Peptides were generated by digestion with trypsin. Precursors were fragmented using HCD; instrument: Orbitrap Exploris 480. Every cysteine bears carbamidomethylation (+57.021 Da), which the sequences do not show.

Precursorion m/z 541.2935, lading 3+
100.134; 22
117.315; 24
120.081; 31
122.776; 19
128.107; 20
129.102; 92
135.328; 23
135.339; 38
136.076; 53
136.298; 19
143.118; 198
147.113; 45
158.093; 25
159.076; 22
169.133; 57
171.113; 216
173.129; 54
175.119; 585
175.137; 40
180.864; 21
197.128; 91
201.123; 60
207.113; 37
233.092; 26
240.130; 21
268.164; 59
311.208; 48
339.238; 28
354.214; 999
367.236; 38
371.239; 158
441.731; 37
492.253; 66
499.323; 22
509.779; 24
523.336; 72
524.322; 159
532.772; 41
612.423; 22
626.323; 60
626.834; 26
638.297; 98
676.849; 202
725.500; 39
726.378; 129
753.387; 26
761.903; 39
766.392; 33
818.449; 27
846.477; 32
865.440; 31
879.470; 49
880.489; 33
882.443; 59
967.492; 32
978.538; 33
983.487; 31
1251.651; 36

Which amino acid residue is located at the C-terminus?
It is lysine (K).

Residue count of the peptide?
Number of residues: 15.

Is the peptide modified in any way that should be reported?
No, there is none to report.

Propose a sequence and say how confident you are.
1. VAVTGSEVLKPAYCK (0.99)

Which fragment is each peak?
147.113: y1, 638.297: y5, 766.392: y6, 879.470: y7, 978.538: y8, 1251.651: y11, 626.323: y11++, 676.849: y12++, 726.378: y13++, 761.903: y14++, 171.113: b2, 129.102: y1-H2O, 753.387: y14-NH3++, 143.118: a2, 339.238: int. LKP, 136.076: Y immonium

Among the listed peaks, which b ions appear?
b2.

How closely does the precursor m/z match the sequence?
The calculated m/z equals 541.2921; accordingly, the error equals +2.6 ppm.

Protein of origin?
Na(+)-translocating NADH-quinone reductase subunit A (nqrA, Q8A8K7, Bacteroides thetaiotaomicron), residues 263 to 277 (shared; other genes: 2).

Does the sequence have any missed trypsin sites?
The peptide contains none.